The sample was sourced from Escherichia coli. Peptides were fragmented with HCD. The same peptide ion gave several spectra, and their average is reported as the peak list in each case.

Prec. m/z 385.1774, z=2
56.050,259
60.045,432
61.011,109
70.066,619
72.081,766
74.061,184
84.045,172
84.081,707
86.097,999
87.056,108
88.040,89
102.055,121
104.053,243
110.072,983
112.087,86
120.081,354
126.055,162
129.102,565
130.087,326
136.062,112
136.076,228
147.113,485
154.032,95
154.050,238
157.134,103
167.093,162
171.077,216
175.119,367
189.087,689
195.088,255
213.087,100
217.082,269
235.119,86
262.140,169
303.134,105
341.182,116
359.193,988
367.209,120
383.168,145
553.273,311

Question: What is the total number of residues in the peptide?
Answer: 7 residues.

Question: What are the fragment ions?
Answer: y1+ +K at 147.113 | y2+ +D at 262.140 | y3+ +P at 359.193 | y5+ +GH at 553.273 | b2+ +SE at 217.082 | y1-H2O+ at 129.102 | y1-NH3+ at 130.087 | y3-H2O+ at 341.182 | a1+ at 60.045 | a2+ at 189.087 | GH-CO internal at 167.093 | GH internal at 195.088 | PD internal at 213.087 | HP internal at 235.119 | Imm-P at 70.066 | Imm-E-H2O at 84.045 | Imm-K-NH3 at 84.081 | Imm-D at 88.040 | Imm-E at 102.055 | Imm-H at 110.072

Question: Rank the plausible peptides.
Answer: SEGHPDK
Estimated confidence: 0.98

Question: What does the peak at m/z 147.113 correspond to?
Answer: It is y1+ at m/z 147.113: the last residue (K), charge 1+.